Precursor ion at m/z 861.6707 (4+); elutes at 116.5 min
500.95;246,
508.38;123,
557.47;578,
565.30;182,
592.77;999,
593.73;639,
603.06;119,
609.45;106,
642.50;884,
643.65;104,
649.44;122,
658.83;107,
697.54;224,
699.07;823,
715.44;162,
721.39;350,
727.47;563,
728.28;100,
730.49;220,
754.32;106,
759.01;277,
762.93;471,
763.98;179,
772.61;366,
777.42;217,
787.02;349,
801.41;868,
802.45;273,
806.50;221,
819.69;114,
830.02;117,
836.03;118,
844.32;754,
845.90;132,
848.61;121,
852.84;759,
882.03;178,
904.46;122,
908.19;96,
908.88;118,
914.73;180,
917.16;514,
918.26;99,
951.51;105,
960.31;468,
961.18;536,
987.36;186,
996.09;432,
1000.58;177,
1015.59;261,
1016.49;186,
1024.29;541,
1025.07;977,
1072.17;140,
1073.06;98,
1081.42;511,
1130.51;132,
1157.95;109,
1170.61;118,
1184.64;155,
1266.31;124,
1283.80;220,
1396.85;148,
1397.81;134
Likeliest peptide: [TMT6plex]-EGDIQIDIAVIGASEC[Carbamidomethyl]DNQGNC[Carbamidomethyl]N[Deamidated]GLHGK[TMT6plex] - likely
Neutral mass: 3442.654 Da
Peaks accounted for:
| m/z | ion |
|---|---|
| 1015.59 | y7+ |
| 508.38 | y7++ |
| 565.30 | y8++ |
| 917.16 | y14++ |
| 960.31 | y15++ |
| 996.09 | y16++ |
| 1024.29 | y17++ |
| 1081.42 | y18++ |
| 721.39 | y18+++ |
| 1130.51 | y19++ |
| 1000.58 | b7+ |
| 1184.64 | b9+ |
| 1283.80 | b10+ |
| 1396.85 | b11+ |
| 806.50 | b14++ |
| 754.32 | b5-H2O+ or y19+++ |
| 772.61 | y12++ or b5+ |
| 1016.49 | y7+ 13C |
| 1397.81 | b11+ 13C |

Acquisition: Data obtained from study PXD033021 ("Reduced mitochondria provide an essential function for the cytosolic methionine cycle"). Source species: Paratrimastix pyriformis. Sample conditions: material: cells; tmt channels: differential centrifugation subcellular fractions (LOPIT). Enzyme: trypsin. Spectra from Orbitrap Fusion, fragmentation method CID. Fragment m/z values are accurate only to about 0.5.